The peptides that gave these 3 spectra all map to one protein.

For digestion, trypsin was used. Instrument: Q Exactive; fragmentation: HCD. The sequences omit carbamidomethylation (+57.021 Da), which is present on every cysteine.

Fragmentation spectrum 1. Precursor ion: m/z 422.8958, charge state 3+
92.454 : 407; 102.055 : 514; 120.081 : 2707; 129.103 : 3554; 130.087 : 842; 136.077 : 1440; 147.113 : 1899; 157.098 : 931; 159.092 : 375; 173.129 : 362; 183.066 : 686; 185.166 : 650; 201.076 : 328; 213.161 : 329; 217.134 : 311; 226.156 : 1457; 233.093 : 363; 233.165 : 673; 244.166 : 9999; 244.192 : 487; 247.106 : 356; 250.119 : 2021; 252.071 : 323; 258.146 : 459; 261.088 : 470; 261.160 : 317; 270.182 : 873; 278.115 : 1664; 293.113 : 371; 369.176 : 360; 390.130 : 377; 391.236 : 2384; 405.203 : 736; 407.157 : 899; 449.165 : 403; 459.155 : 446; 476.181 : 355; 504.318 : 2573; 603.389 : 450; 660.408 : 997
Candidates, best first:
1. NYESLGVLFPK (prob. 99%)
Fragment annotation: 147.113 = y1 | 244.166 = y2 | 391.236 = y3 | 504.318 = y4 | 603.389 = y5 | 660.408 = y6 | 278.115 = b2 | 407.157 = b3 | 129.103 = y1-H2O | 130.087 = y1-NH3 | 226.156 = y2-H2O | 261.088 = b2-NH3 | 390.130 = b3-NH3 | 476.181 = b4-H2O | 250.119 = a2 | 157.098 = int. GV | 185.166 = int. VL-CO | 213.161 = int. VL | 233.165 = int. LF-CO | 258.146 = int. SLG | 261.160 = int. LF | 270.182 = int. LGV | 293.113 = int. YE | 102.055 = immonium E | 120.081 = immonium F | 136.077 = immonium Y

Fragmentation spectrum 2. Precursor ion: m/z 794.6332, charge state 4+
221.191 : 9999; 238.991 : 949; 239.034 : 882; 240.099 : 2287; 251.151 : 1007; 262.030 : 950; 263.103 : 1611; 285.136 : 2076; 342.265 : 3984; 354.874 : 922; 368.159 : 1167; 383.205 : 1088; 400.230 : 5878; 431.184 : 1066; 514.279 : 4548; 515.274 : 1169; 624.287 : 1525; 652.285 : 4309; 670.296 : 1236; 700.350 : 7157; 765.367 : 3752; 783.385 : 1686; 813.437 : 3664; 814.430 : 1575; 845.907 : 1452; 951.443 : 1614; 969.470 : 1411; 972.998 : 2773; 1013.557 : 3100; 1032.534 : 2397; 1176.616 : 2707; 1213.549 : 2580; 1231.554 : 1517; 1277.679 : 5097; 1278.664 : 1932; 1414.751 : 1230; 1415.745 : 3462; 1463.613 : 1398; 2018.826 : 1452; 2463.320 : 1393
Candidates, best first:
1. EQQFHLWFDPTANFHTYSILWNPQR (prob. 99%)
Fragment annotation: 400.230 = y3 | 514.279 = y4 | 700.350 = y5 | 813.437 = y6 | 1013.557 = y8 | 1176.616 = y9 | 1277.679 = y10 | 1414.751 = y11 | 972.998 = y16 2+ | 670.296 = b5 | 783.385 = b6 | 969.470 = b7 | 1231.554 = b9 | 383.205 = y3-NH3 | 240.099 = b2-H2O | 368.159 = b3-H2O | 652.285 = b5-H2O | 765.367 = b6-H2O | 951.443 = b7-H2O | 1213.549 = b9-H2O | 251.151 = int. HL | 263.103 = int. FD | 285.136 = int. FH

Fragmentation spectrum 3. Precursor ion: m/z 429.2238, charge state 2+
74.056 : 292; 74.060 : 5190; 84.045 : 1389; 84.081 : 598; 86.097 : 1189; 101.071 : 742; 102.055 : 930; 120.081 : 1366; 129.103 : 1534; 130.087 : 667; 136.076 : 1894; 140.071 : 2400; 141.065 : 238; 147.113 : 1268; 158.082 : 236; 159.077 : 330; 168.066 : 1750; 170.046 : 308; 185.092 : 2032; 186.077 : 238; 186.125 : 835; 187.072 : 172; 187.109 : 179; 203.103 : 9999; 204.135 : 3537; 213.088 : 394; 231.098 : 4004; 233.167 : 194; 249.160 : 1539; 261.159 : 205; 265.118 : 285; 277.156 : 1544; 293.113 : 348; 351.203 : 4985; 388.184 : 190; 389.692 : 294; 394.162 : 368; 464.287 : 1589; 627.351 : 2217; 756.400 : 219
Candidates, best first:
1. TEYLFGK (prob. 99%)
Fragment annotation: 147.113 = y1 | 204.135 = y2 | 351.203 = y3 | 464.287 = y4 | 627.351 = y5 | 756.400 = y6 | 231.098 = b2 | 394.162 = b3 | 129.103 = y1-H2O | 130.087 = y1-NH3 | 186.125 = y2-H2O | 187.109 = y2-NH3 | 213.088 = b2-H2O | 74.060 = a1 | 203.103 = a2 | 233.167 = int. LF-CO | 249.160 = int. YL-CO | 261.159 = int. LF | 265.118 = int. EY-CO | 277.156 = int. YL | 293.113 = int. EY | 84.045 = immonium E-H2O | 84.081 = immonium K-NH3 | 86.097 = immonium L/I | 102.055 = immonium E | 120.081 = immonium F | 136.076 = immonium Y

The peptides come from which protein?
Xyloglucan endotransglucosylase/hydrolase protein 24 (XTH24, P24806, Arabidopsis thaliana).

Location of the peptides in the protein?
TEYLFGK (62-68), EQQFHLWFDPTANFHTYSILWNPQR (127-151), NYESLGVLFPK (166-176).

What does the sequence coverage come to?
43 of 269 residues; coverage 16%.